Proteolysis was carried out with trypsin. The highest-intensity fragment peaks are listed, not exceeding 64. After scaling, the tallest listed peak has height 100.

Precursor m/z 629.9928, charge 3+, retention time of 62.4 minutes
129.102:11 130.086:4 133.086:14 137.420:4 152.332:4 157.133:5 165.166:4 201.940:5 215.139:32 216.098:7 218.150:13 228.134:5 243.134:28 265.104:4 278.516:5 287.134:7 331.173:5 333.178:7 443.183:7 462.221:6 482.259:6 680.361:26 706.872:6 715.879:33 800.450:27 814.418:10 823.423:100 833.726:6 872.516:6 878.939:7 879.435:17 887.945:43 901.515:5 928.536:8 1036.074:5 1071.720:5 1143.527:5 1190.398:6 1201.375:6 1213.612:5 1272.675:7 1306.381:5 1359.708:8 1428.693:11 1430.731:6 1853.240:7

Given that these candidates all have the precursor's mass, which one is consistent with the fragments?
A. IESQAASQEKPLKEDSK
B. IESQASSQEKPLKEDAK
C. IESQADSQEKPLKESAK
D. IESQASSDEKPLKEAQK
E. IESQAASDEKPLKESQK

(B)
Matching b and y ions: 7 for A, 13 for B, 8 for C, 8 for D and 7 for E.

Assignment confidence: very high
Identified fragments:
y15²⁺ 823.423
y16²⁺ 887.945
y13²⁺ 715.879
a2 215.139
b2 243.134
y7 800.450
y12²⁺ 680.361
y16-NH3²⁺ 879.435
y2 218.150
y1-H2O 129.102
y15-H2O²⁺ 814.418
y8 928.536
y12 1359.708
y11 1272.675
y3 333.178
int SQ 216.098
y16-H2O²⁺ 878.939
int SQA 287.134
y13-H2O²⁺ 706.872
y4 462.221
y13 1430.731
y1-NH3 130.086